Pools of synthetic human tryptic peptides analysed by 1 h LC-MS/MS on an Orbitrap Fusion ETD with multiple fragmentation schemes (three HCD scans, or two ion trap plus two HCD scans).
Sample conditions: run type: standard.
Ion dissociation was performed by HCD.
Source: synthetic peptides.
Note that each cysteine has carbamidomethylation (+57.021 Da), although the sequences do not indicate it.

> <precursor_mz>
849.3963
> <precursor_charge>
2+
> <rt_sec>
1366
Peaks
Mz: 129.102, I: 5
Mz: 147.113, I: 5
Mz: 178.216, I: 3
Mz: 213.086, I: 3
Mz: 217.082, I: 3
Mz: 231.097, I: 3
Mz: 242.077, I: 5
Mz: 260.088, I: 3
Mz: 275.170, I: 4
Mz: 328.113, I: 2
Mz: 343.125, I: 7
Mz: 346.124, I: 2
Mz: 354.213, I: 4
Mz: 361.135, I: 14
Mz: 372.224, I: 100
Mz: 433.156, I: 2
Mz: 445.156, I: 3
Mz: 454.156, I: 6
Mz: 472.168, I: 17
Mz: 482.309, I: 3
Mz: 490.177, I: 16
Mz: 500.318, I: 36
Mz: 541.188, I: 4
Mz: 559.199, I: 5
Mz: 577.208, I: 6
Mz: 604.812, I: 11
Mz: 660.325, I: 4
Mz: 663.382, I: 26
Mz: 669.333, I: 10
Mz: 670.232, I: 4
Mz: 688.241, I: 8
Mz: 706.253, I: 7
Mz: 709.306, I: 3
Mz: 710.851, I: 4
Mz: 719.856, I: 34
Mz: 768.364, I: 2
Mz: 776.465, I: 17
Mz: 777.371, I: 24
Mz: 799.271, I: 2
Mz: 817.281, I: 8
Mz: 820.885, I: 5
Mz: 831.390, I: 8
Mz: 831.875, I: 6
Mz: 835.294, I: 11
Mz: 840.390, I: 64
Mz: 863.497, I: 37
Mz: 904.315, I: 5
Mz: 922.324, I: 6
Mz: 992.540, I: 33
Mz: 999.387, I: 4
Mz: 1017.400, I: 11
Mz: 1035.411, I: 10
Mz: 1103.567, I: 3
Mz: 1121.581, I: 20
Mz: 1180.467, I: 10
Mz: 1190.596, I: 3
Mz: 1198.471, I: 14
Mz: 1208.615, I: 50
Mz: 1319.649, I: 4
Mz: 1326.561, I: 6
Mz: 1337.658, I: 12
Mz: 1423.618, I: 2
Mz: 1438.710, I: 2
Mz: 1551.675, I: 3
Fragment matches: 147.11 y1 +K; 275.17 y3 +GA; 372.22 y4 +P; 500.32 y5 +K; 663.38 y6 +Y; 776.47 y7 +L; 863.50 y8 +S; 992.54 y9 +E; 1121.58 y10 +E; 1208.62 y11 +S; 604.81 y11++; 1337.66 y12 +E; 669.33 y12++; 1438.71 y13 +T; 719.86 y13++; 777.37 y14++ +D; 820.89 y15++ +S; 260.09 b3 +GSD; 361.14 b4 +T; 490.18 b5 +E; 577.21 b6 +S; 706.25 b7 +E; 835.29 b8 +E; 922.32 b9 +S; 1035.41 b10 +L; 1198.47 b11 +Y; 1326.56 b12 +K; 1423.62 b13 +P; 1551.68 b15 +GA; 129.10 y1-H2O; 354.21 y4-H2O; 1103.57 y10-H2O; 1190.60 y11-H2O; 1319.65 y12-H2O; 660.33 y12-H2O++; 710.85 y13-H2O++; 768.36 y14-H2O++; 242.08 b3-H2O; 343.13 b4-H2O; 472.17 b5-H2O; 559.20 b6-H2O; 688.24 b7-H2O; 817.28 b8-H2O; 904.32 b9-H2O; 1017.40 b10-H2O; 1180.47 b11-H2O; 840.39 p-H2O++; 213.09 int(TE-H2O); 217.08 int(DT); 231.10 int(TE); 328.11 int(DTE-H2O); 346.12 int(DTE); 433.16 int(SDTE)
Candidates, best first:
- GSDTESEESLYKPGAK	very high, 99%
Modifications: none | Theoretical neutral mass: 1696.7792 Da | Share of listed intensity explained: 94% | Bonds covered: 14 of 15 | Measured neutral mass: 1696.778 Da | Stretches of unproven order: G14-A15